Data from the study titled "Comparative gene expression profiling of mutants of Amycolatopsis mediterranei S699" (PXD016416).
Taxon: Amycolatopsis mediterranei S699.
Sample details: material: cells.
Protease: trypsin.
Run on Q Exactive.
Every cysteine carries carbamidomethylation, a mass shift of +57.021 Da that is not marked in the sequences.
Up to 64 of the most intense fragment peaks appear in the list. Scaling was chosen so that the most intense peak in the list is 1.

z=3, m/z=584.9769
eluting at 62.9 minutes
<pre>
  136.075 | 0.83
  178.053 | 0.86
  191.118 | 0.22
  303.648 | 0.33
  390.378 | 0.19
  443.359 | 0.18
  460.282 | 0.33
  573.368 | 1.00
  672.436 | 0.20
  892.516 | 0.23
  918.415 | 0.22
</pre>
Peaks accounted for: 460.282 y4; 573.368 y5 +L; 672.436 y6 +V; 892.516 y8 +GY; 918.415 b9; 191.118 a2; 136.075 Imm-Y
Proposed peptide: AFSEEPSLGYVLLTAR [highly likely, 90%]
Modified residues: none; Elemental formula: C80H125N19O25; Theoretical neutral mass: 1751.9094 Da; Bonds covered: 5 of 15; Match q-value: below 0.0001; Organism: Amycolatopsis mediterranei; Neutral mass: 1751.909 Da; Residues the ladder does not order: A1-L8, L13-R16